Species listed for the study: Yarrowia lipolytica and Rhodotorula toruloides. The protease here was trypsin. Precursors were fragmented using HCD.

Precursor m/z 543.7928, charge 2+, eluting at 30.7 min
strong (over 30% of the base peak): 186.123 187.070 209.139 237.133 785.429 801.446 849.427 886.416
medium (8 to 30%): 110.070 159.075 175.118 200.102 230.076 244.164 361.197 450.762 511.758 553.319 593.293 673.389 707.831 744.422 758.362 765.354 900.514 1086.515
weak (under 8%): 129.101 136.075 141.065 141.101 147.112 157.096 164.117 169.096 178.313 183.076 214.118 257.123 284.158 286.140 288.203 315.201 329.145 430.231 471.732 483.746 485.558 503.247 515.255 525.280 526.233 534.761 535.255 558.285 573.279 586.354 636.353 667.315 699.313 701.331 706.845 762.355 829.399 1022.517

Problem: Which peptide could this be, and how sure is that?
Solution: {"GEVGASSALAPK": "99%"}

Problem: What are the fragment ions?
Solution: y1-H2O = 129.10, y1 = 147.11, a2 = 159.08, b2 = 187.07, y2 = 244.16, b3 = 286.14, y3 = 315.20, y10²⁺ = 450.76, y6 = 586.35, y7 = 673.39, y8 = 744.42, y9 = 801.45, y10 = 900.51

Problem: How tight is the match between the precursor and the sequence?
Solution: -0.6 ppm, based on a calculated m/z of 543.7931.

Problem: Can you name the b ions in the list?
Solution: b2 and b3.

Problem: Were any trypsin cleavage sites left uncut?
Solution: Missed cleavages: none.

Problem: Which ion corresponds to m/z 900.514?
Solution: The m/z 900.514 peak is y10, meaning the last 10 residues (VGASSALAPK), charge 1+.